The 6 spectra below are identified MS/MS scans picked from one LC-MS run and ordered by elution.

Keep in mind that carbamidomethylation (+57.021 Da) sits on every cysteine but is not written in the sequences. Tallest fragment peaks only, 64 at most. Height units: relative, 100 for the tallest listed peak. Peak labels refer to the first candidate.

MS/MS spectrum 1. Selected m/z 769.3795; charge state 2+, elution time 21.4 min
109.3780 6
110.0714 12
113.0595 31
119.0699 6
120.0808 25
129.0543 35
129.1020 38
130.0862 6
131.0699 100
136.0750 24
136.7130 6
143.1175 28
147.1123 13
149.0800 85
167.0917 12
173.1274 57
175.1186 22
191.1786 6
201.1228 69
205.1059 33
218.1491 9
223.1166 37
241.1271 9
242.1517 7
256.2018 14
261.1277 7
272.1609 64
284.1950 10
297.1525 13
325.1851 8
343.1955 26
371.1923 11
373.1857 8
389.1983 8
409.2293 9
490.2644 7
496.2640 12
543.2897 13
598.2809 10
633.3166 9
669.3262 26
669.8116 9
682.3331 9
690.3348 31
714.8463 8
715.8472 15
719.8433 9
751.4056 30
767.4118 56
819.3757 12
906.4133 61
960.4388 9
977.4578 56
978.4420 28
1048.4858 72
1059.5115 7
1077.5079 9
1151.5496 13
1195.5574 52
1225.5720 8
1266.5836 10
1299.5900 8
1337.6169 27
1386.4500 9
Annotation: {"Imm-H": 110.0714, "Imm-F": 120.0808, "a2": 173.1274, "y1": 175.1186, "b2": 201.1228, "b3": 272.1609, "b4-H2O": 325.1851, "b4": 343.1955, "y3": 409.2293, "b5": 490.2644, "y4": 496.2640, "b6-H2O": 543.2897, "y11^2": 598.2809, "y5": 633.3166, "y13^2": 669.3262, "b14^2": 682.3331, "y6": 690.3348, "y7": 819.3757, "y8": 906.4133, "y9-NH3": 960.4388, "y9": 977.4578, "y10": 1048.4858, "y11": 1195.5574, "b13": 1266.5836, "y13": 1337.6169}
Proposed peptide: TVAAFAASEGHSHPR - confident
Molecular formula: C66H100N22O21 | Calculated mass: 1536.7433 Da | Cleavages seen: 13 of 14 | Precursor neutral mass: 1536.744 Da

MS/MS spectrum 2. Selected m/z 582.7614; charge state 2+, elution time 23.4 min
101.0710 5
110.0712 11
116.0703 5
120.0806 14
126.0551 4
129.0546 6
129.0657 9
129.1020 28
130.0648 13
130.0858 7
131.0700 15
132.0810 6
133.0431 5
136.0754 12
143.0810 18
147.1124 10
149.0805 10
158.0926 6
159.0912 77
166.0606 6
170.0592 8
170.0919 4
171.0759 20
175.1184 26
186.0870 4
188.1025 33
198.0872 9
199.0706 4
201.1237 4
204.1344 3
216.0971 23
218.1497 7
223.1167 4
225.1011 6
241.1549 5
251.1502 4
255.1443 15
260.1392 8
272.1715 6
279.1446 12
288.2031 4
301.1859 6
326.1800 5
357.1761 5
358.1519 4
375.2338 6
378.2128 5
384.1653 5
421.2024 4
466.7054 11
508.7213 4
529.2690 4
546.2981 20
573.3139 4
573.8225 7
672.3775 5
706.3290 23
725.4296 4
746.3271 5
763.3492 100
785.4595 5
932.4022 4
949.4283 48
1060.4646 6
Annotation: {"Imm-C(cam)": 133.0431, "y1-NH3": 158.0926, "Imm-W": 159.0912, "y1": 175.1184, "a2": 188.1025, "b2-H2O": 198.0872, "b2-NH3": 199.0706, "internal SL": 201.1237, "b2": 216.0971, "y2": 288.2031, "y3": 375.2338, "b3-H2O": 384.1653, "y8-NH3^2": 466.7054, "y5-NH3": 529.2690, "y5": 546.2981, "y6": 706.3290, "y7-NH3": 746.3271, "y7": 763.3492, "y8-NH3": 932.4022, "y8": 949.4283}
Proposed peptide: NTWGCGNSLR - confident
Molecular formula: C47H73N17O16S | Calculated mass: 1163.5142 Da | Cleavages seen: 7 of 9 | Precursor neutral mass: 1163.508 Da

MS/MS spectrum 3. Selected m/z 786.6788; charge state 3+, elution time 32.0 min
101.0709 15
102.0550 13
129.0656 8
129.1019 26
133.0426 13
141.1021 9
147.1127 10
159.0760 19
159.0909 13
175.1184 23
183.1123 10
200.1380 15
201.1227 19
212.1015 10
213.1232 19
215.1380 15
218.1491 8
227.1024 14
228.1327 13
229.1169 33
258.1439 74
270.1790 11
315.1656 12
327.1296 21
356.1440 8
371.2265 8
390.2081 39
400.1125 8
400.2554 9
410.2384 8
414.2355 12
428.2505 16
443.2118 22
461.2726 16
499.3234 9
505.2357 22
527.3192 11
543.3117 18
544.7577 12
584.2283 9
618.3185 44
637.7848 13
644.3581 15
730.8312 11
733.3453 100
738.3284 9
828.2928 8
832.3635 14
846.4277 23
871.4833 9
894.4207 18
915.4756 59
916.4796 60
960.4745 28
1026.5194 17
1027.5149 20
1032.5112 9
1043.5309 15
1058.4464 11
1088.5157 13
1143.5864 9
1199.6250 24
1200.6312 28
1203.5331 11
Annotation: {"Imm-Q": 101.0709, "Imm-E": 102.0550, "y1": 175.1184, "a2": 201.1227, "b2": 229.1169, "internal DPN": 327.1296, "y3": 390.2081, "b4": 443.2118, "y4": 505.2357, "internal PNDQE": 584.2283, "y5": 618.3185, "y6": 733.3453, "y7": 846.4277, "y8": 960.4745}
Proposed peptide: LDVDPNDQEEDGANIDLDSQR - confident
Molecular formula: C94H148N28O43 | Calculated mass: 2357.0255 Da | Cleavages seen: 9 of 20 | Precursor neutral mass: 2357.015 Da
Likely also present: TGVIGVQPEEVTAAAK (2+), giving y1 147.1127, b2 159.0760, y2 218.1491, b3 258.1439, b4 371.2265, b5 428.2505, y5 461.2726, b6 527.3192, y9 915.4756, y10 1043.5309, y12 1199.6250

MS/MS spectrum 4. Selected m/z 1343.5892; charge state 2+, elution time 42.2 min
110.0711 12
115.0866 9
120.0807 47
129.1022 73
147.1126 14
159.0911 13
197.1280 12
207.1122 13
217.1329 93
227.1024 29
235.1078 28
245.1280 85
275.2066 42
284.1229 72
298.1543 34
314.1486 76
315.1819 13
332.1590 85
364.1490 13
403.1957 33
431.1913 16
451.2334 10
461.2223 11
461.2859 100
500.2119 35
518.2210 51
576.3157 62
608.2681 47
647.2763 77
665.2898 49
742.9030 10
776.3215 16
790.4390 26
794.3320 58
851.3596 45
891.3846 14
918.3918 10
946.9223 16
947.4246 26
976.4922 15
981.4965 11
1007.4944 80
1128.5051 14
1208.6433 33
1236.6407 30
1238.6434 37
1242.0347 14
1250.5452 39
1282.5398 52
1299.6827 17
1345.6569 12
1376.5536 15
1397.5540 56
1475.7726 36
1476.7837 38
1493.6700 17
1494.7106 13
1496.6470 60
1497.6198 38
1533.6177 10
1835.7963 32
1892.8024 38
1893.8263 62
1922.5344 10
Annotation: {"Imm-F": 120.0807, "y1-H2O": 129.1022, "y1": 147.1126, "Imm-W": 159.0911, "internal FS-CO": 207.1122, "internal PF-CO": 217.1329, "internal PE": 227.1024, "internal FS": 235.1078, "internal PF": 245.1280, "y2": 275.2066, "b3": 284.1229, "internal PFS-H2O": 314.1486, "internal WK": 315.1819, "internal PFS": 332.1590, "internal SFE": 364.1490, "a4": 403.1957, "b4": 431.1913, "y3": 461.2859, "b5-H2O": 500.2119, "b5": 518.2210, "y4": 576.3157, "internal PFSFE": 608.2681, "b6-H2O": 647.2763, "b6": 665.2898, "b7-H2O": 776.3215, "y6": 790.4390, "b7": 794.3320, "b8": 851.3596, "y16^2": 946.9223, "y16^2 M+1": 947.4246, "y8": 1007.4944, "y19^2": 1128.5051, "y21-NH3^2": 1242.0347, "y21^2": 1250.5452, "y10": 1282.5398, "y12": 1496.6470, "y15": 1835.7963}
Proposed peptide: ADPFSFEGPEIVDCDGCTIDWKK - confident
Molecular formula: C118H172N28O40S2 | Calculated mass: 2685.1727 Da | Cleavages seen: 15 of 22 | Precursor neutral mass: 2685.164 Da

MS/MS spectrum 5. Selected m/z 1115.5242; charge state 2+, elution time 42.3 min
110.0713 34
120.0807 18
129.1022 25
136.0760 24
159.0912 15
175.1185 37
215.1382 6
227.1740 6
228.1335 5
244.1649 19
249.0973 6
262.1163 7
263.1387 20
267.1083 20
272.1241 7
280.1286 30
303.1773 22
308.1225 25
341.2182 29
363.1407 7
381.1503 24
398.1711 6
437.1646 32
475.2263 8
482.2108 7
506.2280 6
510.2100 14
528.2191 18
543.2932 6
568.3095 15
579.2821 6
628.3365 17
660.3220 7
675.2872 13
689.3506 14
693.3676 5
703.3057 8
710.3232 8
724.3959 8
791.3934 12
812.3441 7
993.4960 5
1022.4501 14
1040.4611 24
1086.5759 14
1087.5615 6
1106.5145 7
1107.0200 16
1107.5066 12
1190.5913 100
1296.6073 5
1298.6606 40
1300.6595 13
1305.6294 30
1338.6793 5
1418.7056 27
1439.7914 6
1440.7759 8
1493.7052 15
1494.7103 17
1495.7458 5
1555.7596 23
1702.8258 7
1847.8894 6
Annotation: {"Imm-H": 110.0713, "Imm-F": 120.0807, "y1": 175.1185, "b2-H2O": 249.0973, "internal NF": 262.1163, "b2": 267.1083, "y2": 303.1773, "b3-H2O": 363.1407, "b3": 381.1503, "b4-H2O": 510.2100, "b4": 528.2191, "y4": 579.2821, "b5": 675.2872, "y5": 710.3232, "y6-H2O": 791.3934, "b6": 812.3441, "b8-H2O": 1022.4501, "b8": 1040.4611, "precursor-H2O^2": 1106.5145, "precursor-NH3^2": 1107.0200, "y10": 1190.5913, "y11": 1305.6294, "y12": 1418.7056, "y13": 1555.7596, "y14": 1702.8258}
Proposed peptide: EHNFFHLDPANVVMFEQR - confident
Molecular formula: C101H144N28O28S | Calculated mass: 2229.0426 Da | Cleavages seen: 11 of 17 | Precursor neutral mass: 2229.034 Da

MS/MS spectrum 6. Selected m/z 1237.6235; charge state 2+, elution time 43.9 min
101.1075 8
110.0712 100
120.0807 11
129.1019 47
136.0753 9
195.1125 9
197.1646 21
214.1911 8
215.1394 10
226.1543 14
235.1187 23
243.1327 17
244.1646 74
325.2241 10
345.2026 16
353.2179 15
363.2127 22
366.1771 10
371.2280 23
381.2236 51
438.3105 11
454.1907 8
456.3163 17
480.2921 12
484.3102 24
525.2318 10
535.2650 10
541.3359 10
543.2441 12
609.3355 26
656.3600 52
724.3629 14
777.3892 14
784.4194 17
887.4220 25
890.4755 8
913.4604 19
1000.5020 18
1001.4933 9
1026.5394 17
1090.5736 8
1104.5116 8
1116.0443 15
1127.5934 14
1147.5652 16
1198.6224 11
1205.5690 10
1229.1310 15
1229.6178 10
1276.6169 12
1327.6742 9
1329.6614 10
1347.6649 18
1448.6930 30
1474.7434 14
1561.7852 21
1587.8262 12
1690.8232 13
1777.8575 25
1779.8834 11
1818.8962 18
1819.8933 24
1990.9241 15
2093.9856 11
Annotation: {"a1": 101.1075, "Imm-H": 110.0712, "Imm-F": 120.0807, "y1-H2O": 129.1019, "Imm-Y": 136.0753, "a2": 214.1911, "internal LT": 215.1394, "y2-H2O": 226.1543, "internal HP": 235.1187, "internal IE": 243.1327, "y2": 244.1646, "b3-H2O": 353.2179, "y3-H2O": 363.2127, "internal EVH": 366.1771, "b3": 371.2280, "y3": 381.2236, "a4": 456.3163, "y4": 480.2921, "b4": 484.3102, "b5": 541.3359, "y5": 609.3355, "b6": 656.3600, "y6": 724.3629, "b8": 784.4194, "y7": 887.4220, "b9": 913.4604, "y8": 1000.5020, "b10": 1026.5394, "b20^2": 1116.0443, "b11": 1127.5934, "y9": 1147.5652, "b12": 1198.6224, "y10": 1276.6169, "b13": 1327.6742, "y11-H2O": 1329.6614, "y11": 1347.6649, "y12": 1448.6930, "b14": 1474.7434, "y13": 1561.7852, "b15": 1587.8262, "y14": 1690.8232, "y16": 1818.8962, "y16 M+1": 1819.8933, "y18": 1990.9241}
Proposed peptide: KIEIGDGAELTAEFLYDEVHPK - confident
Molecular formula: C112H172N26O37 | Calculated mass: 2473.2377 Da | Cleavages seen: 17 of 21 | Precursor neutral mass: 2473.232 Da

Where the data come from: The sample derives from Homo sapiens. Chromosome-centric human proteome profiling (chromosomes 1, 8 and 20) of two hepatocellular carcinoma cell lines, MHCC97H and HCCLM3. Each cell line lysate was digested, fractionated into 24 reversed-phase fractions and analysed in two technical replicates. Experimental condition: run type: fraction series; strain: HCCLM3; material: cells; health: hepatocellular carcinoma; method: Q Exactive, data-dependent LC-MS/MS. Frag. method: HCD.